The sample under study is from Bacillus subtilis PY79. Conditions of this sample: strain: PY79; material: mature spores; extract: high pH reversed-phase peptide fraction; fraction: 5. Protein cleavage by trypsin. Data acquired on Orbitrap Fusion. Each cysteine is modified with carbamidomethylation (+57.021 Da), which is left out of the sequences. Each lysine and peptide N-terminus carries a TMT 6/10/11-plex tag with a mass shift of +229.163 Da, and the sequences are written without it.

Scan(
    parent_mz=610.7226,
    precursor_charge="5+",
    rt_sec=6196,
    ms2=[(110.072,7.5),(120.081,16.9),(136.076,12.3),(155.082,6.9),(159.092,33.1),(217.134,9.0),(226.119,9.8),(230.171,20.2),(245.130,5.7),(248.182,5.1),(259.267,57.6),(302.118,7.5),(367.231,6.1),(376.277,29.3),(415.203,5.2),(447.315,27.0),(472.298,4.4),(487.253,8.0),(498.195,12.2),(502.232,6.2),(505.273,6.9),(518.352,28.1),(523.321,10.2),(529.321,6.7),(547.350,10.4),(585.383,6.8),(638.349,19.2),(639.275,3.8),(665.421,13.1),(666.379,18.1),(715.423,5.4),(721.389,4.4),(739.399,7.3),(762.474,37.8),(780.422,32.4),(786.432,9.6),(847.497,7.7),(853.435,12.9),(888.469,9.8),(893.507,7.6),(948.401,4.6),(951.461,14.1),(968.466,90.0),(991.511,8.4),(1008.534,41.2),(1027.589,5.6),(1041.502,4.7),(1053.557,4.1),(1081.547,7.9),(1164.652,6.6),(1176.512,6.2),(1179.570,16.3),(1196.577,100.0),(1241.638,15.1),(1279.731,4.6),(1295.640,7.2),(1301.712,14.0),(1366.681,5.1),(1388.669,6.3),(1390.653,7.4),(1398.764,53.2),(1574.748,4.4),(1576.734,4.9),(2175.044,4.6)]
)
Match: HGVDTNDIDVAWVPGAFEIPFAAK + a sodium ion in place of a proton (+21.982 Da) (site open)
ID confidence: 90%
Protein: 6,7-dimethyl-8-ribityllumazine synthase (ribH, P11998)
Taxon: Bacillus subtilis
Ions assigned:
ion	m/z
y1 +K	376.277
y2 +A	447.315
y3 +A	518.352
y4 +F	665.421
y5 +P	762.474
y10	1301.712
y11 +P	1398.764
b1 +H	367.231
b3 +GV	523.321
b4 +D	638.349
b5 +T	739.399
b6 +N	853.435
b7 +D	968.466
b8 +I	1081.547
b9 +D	1196.577
b10 +V	1295.640
b11 +A	1366.681
b18	2175.044
b5-18	721.389
a8	1053.557
PG internal	155.082
PF-28 internal	217.134
PGA internal	226.119
PF internal	245.130
imm(H)	110.072
imm(F)	120.081
imm(W)	159.092
cleaved tag	230.171